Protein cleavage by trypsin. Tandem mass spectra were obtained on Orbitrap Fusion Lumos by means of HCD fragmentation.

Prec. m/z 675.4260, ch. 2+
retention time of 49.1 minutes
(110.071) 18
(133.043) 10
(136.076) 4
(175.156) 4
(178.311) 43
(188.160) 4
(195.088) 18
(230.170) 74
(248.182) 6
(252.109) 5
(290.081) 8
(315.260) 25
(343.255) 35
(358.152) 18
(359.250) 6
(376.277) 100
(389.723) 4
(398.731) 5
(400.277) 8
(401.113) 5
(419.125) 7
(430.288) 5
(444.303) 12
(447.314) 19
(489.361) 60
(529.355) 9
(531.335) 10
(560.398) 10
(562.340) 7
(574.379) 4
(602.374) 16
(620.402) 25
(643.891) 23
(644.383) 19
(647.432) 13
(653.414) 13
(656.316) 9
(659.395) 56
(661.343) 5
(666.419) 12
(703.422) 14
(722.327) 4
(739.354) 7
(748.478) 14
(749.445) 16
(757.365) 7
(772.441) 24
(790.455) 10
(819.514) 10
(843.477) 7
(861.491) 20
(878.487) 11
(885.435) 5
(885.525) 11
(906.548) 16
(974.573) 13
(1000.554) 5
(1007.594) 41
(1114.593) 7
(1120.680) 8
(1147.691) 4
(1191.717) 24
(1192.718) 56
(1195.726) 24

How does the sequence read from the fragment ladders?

The 2+ precursor ion, m/z 675.4260, has neutral mass 1348.837 Da.

In the y series, reading runs from the C-terminus and begins at water plus a proton (19.018):
y1 376.277: +357.259 = K(+229.16)
y2 489.361: +113.084 = L/I
y3 560.398: +71.037 = A
y4 647.432: +87.034 = S
y5 748.478: +101.046 = T
y6 819.514: +71.036 = A
y7 906.548: +87.034 = S
y8 1007.594: +101.046 = T
From the last y ion to the whole peptide (MH+): 342.25 = L/I with the terminal +229.16

For the b series, read from the N-terminus and start from a proton (1.007):
b1 343.255: +342.248 = L/I with the terminal +229.16
b2 444.303: +101.048 = T
b3 531.335: +87.032 = S
b4 602.374: +71.039 = A
b5 703.422: +101.048 = T
b6 790.455: +87.033 = S
b7 861.491: +71.036 = A
b8 974.573: +113.082 = L/I
The gap from the last b ion to the whole peptide (MH+, less water) is 357.26, which corresponds to K(+229.16)

Calculated mass 1348.833 Da; matched peptide (tmt)-ITSATSAIK(tmt). The ladders do not distinguish L from I.

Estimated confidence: almost certain
Peak labels: intact tag at 230.170, a1 at 315.260, b1 at 343.255, y1-NH3 at 359.250, y1 at 376.277, b2 at 444.303, y2 at 489.361, b3 at 531.335, y3 at 560.398, a4 at 574.379, b4 at 602.374, y4 at 647.432, precursor-H2O++ at 666.419, b5 at 703.422, y5 at 748.478, b6-H2O at 772.441, b6 at 790.455, y6 at 819.514, b7-H2O at 843.477, b7 at 861.491, y7 at 906.548, b8 at 974.573, y8 at 1007.594